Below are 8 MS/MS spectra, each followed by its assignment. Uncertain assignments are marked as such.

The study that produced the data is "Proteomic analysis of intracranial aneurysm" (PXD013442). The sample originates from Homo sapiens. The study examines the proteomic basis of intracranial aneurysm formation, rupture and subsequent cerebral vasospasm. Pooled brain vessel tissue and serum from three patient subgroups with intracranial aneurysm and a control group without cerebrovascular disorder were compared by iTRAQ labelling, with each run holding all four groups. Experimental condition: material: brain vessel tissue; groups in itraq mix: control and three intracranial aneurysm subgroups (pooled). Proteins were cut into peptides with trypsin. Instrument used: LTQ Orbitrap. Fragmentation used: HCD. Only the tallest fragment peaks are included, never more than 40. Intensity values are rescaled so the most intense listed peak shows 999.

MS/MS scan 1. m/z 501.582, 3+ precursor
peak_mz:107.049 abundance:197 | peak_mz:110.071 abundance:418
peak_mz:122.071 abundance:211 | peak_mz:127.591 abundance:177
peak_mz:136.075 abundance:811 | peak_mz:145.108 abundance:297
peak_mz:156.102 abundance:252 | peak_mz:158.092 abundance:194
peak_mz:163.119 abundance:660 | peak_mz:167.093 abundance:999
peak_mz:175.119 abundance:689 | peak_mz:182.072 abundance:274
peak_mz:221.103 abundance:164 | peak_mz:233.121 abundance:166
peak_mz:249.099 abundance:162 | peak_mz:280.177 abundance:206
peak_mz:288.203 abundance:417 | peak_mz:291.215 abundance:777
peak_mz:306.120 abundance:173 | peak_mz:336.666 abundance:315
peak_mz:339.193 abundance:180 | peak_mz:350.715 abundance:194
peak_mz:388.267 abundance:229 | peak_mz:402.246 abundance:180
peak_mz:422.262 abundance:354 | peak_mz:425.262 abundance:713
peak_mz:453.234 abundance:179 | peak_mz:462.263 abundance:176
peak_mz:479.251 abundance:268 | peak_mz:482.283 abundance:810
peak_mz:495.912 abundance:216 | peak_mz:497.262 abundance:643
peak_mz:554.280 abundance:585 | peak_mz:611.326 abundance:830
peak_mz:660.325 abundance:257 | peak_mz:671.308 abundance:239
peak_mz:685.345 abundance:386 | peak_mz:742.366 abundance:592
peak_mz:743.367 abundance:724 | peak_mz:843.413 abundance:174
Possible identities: none found
Neutral mass: 1501.724 Da

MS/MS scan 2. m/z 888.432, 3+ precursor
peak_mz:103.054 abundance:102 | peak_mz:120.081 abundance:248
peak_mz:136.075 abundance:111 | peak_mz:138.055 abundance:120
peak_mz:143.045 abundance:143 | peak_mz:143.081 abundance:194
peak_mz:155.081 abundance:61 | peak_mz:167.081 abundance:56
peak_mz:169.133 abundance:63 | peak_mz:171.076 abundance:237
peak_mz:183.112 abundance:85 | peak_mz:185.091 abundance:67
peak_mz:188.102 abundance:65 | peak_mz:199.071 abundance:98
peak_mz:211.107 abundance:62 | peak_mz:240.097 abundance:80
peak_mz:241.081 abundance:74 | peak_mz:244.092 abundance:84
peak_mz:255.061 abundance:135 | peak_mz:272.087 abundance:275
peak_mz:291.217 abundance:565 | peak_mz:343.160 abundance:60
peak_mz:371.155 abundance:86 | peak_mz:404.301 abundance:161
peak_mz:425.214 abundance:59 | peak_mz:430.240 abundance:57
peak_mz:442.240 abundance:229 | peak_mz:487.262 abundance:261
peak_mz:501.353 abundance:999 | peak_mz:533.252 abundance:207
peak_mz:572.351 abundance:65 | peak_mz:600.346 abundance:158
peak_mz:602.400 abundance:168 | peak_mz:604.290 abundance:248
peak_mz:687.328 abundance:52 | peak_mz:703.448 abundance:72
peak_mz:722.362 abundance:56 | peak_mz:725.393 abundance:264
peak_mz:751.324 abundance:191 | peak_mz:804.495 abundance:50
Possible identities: {"[iTRAQ4plex]-MQEAM[Oxidation]TQEVSDVFSDTTTPIK[iTRAQ4plex] picked at isotope +1": "fairly high, 90%"}
Chemical formula: C107[13C]6H184N26[15N]2O41S2 | Neutral mass: 2662.274 Da (M+1 peak)
Assignments: 120.08 imm(F); 291.22 y1; 404.30 y2; 501.35 y3; 533.25 b3; 602.40 y4; 604.29 b4; 687.33 b5-CH4SO; 703.45 y5; 751.32 b5; 804.50 y6

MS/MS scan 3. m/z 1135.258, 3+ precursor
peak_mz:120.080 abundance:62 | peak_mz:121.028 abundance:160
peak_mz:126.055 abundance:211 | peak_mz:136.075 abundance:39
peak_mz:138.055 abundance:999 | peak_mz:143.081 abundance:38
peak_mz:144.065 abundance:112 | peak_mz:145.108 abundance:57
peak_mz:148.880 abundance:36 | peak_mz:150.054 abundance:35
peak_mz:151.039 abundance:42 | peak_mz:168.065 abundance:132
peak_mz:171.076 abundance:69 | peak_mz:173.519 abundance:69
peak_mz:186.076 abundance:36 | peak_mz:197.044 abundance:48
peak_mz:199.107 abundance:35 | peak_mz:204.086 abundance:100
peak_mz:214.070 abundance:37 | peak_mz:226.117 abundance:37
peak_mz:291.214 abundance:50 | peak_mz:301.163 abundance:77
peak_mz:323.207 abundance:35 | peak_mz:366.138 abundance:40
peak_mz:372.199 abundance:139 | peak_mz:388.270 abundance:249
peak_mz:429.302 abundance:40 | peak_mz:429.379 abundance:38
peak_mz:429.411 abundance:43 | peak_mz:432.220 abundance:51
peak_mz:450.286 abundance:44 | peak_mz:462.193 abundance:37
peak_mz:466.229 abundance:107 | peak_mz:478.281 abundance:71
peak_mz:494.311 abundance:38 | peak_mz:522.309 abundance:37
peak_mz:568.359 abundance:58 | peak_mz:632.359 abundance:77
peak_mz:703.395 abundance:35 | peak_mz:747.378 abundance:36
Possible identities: {"[iTRAQ4plex]-YTLPPGVDPTQVSSSLSPEGTLTVEAPM[Oxidation]PK[iTRAQ4plex] picked at isotope +1": "low, 40%", "[iTRAQ4plex]-YTLPPGVDPTQVSSSLSPEGTLTVEAP[Oxidation]MPK[iTRAQ4plex] picked at isotope +1": "very low, 20%"}
The doubt is over which residue is modified.
Neutral mass: 3402.752 Da (M+1 peak)
Assignments, taking the likeliest candidate: 136.08 imm(Y); 145.11 cleaved tag; 291.21 y1; 388.27 y2; 494.31 a3; 522.31 b3; 568.36 y4-CH4SO; 632.36 y4; 703.40 y5

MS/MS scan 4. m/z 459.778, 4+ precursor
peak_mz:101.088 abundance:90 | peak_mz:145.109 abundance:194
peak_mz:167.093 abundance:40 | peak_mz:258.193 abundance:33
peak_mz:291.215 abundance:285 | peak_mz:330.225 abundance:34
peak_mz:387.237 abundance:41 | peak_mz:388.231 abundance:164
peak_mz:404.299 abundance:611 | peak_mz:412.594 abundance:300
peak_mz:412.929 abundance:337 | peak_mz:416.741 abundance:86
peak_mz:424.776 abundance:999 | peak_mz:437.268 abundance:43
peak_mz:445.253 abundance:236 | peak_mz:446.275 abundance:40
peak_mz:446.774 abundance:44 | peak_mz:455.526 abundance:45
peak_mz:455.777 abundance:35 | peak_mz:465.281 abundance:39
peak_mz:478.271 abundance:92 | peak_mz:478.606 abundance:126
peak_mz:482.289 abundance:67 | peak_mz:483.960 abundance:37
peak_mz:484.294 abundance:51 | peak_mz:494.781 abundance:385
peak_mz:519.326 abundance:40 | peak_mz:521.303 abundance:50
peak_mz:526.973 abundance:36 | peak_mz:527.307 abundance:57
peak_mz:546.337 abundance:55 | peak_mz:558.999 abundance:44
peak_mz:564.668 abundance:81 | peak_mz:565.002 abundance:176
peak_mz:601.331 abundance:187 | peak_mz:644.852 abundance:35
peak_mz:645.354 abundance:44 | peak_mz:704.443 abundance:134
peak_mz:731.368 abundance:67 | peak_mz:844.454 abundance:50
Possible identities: {"[iTRAQ4plex]-IEVDK[iTRAQ4plex]N[Deamidated]GK[iTRAQ4plex]DLK[iTRAQ4plex]": "high, 99%"}
Chemical formula: C70[13C]12H142N18[15N]4O24 | Neutral mass: 1835.083 Da
Assignments: 145.11 cleaved tag; 258.19 b1; 291.22 y1; 330.23 GK[iTRAQ4plex] internal; 387.24 b2; 388.23 DK[iTRAQ4plex] internal; 404.30 y2; 412.59 y7^3+; 412.93 y7^3+ isotope; 424.78 y5^2+; 437.27 b5^2+; 445.25 K[iTRAQ4plex]N[Deamidated]G internal; 455.53 precursor-NH3^4+; 455.78 precursor-NH3^4+ isotope; 478.27 b9^3+; 478.61 b9^3+ isotope; 482.29 y6^2+; 483.96 y9^3+; 484.29 y9^3+ isotope; 494.78 b6^2+; 519.33 y3; 526.97 y10^3+; 527.31 y10^3+ isotope; 601.33 b4

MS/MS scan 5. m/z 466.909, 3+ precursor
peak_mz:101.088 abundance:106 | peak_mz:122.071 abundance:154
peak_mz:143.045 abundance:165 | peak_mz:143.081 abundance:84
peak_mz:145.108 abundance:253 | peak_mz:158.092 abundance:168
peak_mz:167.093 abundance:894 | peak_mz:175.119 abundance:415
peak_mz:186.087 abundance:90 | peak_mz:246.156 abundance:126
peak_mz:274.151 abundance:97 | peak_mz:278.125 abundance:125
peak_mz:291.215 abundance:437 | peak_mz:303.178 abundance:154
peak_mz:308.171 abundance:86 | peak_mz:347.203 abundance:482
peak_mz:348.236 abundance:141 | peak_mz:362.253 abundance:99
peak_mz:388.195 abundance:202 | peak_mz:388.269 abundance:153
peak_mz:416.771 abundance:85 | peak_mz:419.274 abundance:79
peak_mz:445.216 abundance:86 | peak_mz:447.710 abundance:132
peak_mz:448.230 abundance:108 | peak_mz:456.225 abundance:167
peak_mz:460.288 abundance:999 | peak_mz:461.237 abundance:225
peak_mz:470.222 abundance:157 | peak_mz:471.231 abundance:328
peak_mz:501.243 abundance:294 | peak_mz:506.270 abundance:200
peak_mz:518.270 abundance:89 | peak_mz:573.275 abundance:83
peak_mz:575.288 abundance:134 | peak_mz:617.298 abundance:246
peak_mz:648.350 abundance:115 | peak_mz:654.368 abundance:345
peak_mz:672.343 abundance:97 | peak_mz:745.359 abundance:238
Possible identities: {"[iTRAQ4plex]-ENTQQH[Carbamidomethyl]ITAR": "fairly high, 90%"}
Chemical formula: C54[13C]3H95N20[15N]O20 | Neutral mass: 1397.705 Da
Assignments: 145.11 cleaved tag; 158.09 y1-NH3; 175.12 y1; 246.16 y2; 274.15 b1; 308.17 H[Carbamidomethyl]I internal; 347.20 y3; 388.20 b2; 460.29 y4; 461.24 precursor-NH3^3+; 470.22 b6^2+; 471.23 b3-H2O; 506.27 y8^2+; 617.30 b4; 654.37 y5; 745.36 b5

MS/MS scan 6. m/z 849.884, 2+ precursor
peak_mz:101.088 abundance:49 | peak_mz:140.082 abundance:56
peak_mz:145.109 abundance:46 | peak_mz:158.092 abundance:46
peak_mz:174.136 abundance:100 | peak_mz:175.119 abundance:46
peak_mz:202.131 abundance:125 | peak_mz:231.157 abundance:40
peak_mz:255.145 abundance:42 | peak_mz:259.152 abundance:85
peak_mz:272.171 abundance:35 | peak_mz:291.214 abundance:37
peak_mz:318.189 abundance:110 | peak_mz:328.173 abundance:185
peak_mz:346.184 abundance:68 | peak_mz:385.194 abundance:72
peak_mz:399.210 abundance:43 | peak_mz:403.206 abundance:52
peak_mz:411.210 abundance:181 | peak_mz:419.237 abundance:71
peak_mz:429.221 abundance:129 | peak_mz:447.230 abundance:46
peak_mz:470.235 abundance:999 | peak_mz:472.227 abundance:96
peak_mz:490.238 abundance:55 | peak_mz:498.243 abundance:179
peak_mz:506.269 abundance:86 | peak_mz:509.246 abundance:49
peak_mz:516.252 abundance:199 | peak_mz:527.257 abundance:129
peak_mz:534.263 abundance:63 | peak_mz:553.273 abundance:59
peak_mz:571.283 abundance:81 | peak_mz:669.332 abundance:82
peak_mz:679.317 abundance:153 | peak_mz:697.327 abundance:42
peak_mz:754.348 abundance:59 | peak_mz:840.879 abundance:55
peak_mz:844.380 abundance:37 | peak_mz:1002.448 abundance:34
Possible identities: {"[iTRAQ4plex]-GGSTSYGTGSETE[Dehydrated]SPR": "low, 45%", "[iTRAQ4plex]-GGSTSYGTGSETES[Dehydrated]PR": "very low, 20%", "[iTRAQ4plex]-GGSTSYGTGSET[Dehydrated]ESPR": "very low, 15%"}
The doubt is over which residue is modified.
Neutral mass: 1697.753 Da
Assignments, taking the likeliest candidate: 145.11 cleaved tag; 158.09 y1-NH3; 174.14 a1; 175.12 y1; 202.13 b1; 231.16 a2; 255.15 y2-NH3; 259.15 b2; 272.17 y2; 318.19 a3; 328.17 b3-H2O; 346.18 b3; 419.24 a4; 429.22 b4-H2O; 447.23 b4; 470.24 y4; 506.27 a5; 516.25 b5-H2O; 534.26 b5; 553.27 y5-H2O; 571.28 y5; 669.33 a6; 679.32 b6-H2O; 697.33 b6; 754.35 b7; 840.88 precursor-H2O^2+; 844.38 y8; 1002.45 y10

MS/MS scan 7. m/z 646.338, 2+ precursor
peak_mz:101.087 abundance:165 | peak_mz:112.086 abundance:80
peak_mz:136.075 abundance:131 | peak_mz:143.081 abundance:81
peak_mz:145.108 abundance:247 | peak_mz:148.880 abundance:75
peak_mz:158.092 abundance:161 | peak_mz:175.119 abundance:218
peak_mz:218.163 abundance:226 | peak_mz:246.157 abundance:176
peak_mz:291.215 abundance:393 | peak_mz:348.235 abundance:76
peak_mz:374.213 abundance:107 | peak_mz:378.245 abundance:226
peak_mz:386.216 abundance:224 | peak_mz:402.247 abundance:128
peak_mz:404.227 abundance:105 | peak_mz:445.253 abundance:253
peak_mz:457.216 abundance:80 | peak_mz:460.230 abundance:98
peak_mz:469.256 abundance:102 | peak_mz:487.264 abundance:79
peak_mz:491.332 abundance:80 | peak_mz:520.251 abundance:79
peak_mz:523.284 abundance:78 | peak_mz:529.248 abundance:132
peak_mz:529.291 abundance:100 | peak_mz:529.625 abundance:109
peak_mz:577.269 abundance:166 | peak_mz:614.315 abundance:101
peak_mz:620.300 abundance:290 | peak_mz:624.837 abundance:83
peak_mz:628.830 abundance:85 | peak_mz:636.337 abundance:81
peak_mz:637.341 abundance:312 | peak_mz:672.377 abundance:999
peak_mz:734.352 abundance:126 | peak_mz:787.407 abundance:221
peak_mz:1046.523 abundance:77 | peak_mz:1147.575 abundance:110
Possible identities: {"[iTRAQ4plex]-TASTN[Deamidated]NIAQAR": "high, 98%"}
Chemical formula: C49[13C]3H90N17[15N]O20 | Neutral mass: 1290.661 Da
Assignments: 112.09 imm(R-NH3); 145.11 cleaved tag; 158.09 y1-NH3; 175.12 y1; 218.16 a1; 246.16 b1; 374.21 y3; 386.22 b3-H2O; 404.23 b3; 445.25 y4; 487.26 b4-H2O; 620.30 b5; 637.34 precursor-H2O^2+; 672.38 y6; 734.35 b6; 787.41 y7; 1046.52 b9

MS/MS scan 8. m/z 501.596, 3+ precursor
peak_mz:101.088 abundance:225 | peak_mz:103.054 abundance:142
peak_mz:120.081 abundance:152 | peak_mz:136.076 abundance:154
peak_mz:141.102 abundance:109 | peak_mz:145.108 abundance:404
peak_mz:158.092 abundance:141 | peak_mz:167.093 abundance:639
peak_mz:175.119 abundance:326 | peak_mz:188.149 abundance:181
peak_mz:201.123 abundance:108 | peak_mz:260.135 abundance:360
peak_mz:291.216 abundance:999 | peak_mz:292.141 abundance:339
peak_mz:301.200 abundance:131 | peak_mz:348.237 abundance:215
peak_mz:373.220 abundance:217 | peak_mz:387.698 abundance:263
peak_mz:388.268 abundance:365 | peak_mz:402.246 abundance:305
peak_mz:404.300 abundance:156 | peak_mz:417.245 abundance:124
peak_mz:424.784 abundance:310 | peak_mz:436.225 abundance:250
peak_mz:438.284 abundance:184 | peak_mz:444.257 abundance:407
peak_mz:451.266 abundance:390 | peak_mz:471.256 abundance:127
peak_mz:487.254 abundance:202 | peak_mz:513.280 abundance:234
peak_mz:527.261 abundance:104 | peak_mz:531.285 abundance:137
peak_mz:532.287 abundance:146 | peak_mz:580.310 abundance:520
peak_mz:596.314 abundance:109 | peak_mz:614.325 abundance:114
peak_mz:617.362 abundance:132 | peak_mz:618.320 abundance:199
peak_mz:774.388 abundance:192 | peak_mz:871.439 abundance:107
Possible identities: {"[iTRAQ4plex]-DIASTPH[Carbamidomethyl]ELYR": "fairly high, 90%"}
Chemical formula: C63[13C]3H103N18[15N]O21 | Neutral mass: 1501.766 Da
Assignments: 136.08 imm(Y); 145.11 cleaved tag; 158.09 y1-NH3; 175.12 y1; 260.14 b1; 373.22 b2; 387.70 y5^2+; 436.23 y6^2+; 444.26 b3; 451.27 y3; 513.28 b4-H2O; 531.29 b4; 580.31 y4; 614.33 b5-H2O; 774.39 y5; 871.44 y6